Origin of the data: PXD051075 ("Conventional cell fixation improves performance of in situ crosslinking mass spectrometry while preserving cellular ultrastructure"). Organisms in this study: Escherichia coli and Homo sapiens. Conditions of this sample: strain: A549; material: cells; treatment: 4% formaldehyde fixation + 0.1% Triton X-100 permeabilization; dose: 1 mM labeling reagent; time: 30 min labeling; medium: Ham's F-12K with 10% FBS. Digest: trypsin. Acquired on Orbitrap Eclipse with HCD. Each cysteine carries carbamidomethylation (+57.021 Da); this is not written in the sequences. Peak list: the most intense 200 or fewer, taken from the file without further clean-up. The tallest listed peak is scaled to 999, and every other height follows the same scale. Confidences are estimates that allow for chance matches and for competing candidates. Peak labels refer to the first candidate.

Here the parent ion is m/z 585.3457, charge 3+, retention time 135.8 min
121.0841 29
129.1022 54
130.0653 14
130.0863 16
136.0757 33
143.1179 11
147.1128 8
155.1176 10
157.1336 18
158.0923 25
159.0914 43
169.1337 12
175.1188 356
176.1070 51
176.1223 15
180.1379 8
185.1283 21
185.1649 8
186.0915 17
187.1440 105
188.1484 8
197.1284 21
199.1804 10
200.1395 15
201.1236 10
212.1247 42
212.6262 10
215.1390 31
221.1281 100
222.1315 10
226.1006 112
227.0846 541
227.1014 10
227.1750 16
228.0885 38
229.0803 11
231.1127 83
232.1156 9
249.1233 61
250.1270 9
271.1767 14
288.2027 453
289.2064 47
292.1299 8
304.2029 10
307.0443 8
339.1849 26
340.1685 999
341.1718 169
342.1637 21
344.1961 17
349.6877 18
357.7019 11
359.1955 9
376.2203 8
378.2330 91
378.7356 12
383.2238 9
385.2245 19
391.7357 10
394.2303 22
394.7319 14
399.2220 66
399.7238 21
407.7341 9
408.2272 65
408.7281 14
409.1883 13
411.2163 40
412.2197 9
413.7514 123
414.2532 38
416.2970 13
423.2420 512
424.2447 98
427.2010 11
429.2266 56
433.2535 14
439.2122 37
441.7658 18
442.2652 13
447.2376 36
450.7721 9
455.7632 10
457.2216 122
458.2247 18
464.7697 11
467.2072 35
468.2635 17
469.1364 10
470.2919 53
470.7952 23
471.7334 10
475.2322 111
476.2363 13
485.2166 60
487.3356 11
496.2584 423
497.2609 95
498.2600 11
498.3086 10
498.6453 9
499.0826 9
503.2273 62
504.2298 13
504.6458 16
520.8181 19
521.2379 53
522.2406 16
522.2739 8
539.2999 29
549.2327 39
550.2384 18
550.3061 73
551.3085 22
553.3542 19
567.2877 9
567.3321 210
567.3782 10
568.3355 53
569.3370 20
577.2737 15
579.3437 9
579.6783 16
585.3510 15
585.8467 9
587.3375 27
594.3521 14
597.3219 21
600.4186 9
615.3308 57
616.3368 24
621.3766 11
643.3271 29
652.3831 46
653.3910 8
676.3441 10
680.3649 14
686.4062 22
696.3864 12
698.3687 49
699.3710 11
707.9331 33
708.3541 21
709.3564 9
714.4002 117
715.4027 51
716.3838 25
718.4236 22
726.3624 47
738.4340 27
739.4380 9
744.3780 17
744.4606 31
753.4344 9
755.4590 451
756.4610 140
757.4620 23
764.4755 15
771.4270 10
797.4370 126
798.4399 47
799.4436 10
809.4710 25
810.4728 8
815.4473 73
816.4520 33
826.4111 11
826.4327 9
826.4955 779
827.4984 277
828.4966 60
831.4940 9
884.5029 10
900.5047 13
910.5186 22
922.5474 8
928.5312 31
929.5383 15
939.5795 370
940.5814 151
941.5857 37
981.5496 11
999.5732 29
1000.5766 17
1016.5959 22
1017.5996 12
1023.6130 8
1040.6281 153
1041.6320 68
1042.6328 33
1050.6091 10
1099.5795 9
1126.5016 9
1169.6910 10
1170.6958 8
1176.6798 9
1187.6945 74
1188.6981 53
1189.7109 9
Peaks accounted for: 175.1188 [y1 +R], 815.4473 [y6], 408.2272 [y6²⁺], 928.5312 [y7 +L], 464.7697 [y7²⁺], 158.0923 [y1-NH3], 468.2635 [b5-H2O], 579.3437 [precursor-H2O³⁺], 159.0914 [immonium W], 176.1223 [y1 isotope], 408.7281 [y6²⁺ isotope], 579.6783 [precursor-H2O³⁺ isotope], 816.4520 [y6 isotope], 929.5383 [y7 isotope]
Sequence: APFIGLVQLWQAVRR (possible, 60%)
Precursor neutral mass: 1753.015 Da